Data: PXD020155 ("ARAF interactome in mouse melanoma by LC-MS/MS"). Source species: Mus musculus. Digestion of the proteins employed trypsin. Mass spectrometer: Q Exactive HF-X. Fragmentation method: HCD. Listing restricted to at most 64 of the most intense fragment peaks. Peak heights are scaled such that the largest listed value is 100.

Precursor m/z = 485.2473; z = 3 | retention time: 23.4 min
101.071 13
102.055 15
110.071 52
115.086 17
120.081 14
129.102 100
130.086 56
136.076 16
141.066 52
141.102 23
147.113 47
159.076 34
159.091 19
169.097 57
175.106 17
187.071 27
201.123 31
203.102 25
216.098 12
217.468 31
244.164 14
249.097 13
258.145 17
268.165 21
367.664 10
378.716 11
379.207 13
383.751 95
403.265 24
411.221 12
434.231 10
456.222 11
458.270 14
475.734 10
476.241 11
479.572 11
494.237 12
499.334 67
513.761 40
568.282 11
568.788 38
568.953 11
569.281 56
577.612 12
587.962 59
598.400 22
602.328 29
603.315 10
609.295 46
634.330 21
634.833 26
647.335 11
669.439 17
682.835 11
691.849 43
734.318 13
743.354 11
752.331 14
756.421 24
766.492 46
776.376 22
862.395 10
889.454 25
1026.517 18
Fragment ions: y1-H2O = 129.102, y1-NH3 = 130.086, y9-NH3^2 = 569.281, H immonium = 110.071, y1 = 147.113, y11^2 = 691.849, y8^2 = 513.761, y9-H2O^2 = 568.788, a2 = 159.076, b2 = 187.071, y10^2+i = 634.833, y7 = 889.454, y3 = 403.265, y6 = 776.376, y10^2 = 634.330, y8 = 1026.517, y2-NH3 = 258.145, E immonium = 102.055, Q immonium = 101.071, internal-IQH = 379.207, internal-DIQH = 494.237, y11-H2O^2 = 682.835, y5 = 647.335, precursor-NH3^3 = 479.572
Ranked matches:
#1 ADIQHLEEDKQK | high, 99%
Mods: none
Molecular formula: C61H100N18O23
Monoisotopic mass: 1452.7209 Da
Backbone bonds with an ion: 8 of 11